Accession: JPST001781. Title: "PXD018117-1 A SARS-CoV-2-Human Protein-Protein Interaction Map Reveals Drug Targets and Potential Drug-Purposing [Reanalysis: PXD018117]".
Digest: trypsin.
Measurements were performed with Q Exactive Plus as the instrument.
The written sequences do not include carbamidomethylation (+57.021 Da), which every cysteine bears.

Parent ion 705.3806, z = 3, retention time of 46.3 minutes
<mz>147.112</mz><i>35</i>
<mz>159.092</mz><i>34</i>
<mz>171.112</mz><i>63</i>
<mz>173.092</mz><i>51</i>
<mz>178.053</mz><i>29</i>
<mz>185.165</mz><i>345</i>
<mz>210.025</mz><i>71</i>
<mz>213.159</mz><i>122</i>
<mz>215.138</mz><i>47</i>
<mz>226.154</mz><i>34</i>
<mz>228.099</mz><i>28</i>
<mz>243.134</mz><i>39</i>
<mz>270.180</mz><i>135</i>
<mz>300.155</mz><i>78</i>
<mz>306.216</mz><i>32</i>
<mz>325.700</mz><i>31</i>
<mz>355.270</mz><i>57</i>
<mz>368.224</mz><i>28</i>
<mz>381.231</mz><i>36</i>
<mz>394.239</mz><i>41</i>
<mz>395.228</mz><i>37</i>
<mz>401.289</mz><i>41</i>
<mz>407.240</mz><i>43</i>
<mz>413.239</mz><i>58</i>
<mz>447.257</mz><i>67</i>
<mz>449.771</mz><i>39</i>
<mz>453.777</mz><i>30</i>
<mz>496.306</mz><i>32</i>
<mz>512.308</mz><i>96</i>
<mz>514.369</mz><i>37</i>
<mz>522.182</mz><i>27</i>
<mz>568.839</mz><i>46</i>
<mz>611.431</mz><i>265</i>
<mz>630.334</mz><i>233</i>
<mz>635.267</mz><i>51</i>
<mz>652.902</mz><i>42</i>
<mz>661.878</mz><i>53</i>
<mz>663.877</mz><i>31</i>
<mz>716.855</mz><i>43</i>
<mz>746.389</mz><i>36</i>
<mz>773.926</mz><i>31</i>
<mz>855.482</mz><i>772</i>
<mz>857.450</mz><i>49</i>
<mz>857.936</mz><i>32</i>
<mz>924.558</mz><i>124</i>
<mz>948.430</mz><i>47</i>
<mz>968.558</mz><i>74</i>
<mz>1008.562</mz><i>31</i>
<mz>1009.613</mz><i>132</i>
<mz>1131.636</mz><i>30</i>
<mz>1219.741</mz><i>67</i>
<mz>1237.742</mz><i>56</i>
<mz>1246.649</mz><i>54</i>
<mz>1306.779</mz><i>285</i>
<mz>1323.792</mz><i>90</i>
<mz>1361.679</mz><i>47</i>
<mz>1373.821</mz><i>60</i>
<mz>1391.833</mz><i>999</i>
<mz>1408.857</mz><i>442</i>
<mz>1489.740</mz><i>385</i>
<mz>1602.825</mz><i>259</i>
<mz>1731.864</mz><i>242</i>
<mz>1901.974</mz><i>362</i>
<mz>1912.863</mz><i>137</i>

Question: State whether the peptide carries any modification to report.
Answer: No reportable modification.

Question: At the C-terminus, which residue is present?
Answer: R, arginine.

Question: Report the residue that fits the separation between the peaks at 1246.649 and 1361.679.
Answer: gap=115.030; residue=aspartate (D); residue mass=115.027

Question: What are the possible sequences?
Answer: IVGLEIGADDYIPKPFNPR
ID confidence: 99%

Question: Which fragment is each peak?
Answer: int(GL) = 171.112 | a2+ = 185.165 | b2+ = 213.159 | int(LE-CO) = 215.138 | int(PK) = 226.154 | int(LE) = 243.134 | b3+ = 270.180 | int(GLE) = 300.155 | int(GLEI) = 413.239 | b5+ = 512.308 | y5+ = 630.334 | y7+ = 855.482 | y8+ = 968.558 | y9+ = 1131.636 | y10+ = 1246.649 | y11+ = 1361.679 | y13+ = 1489.740 | y14+ = 1602.825 | y15+ = 1731.864 | y17+ = 1901.974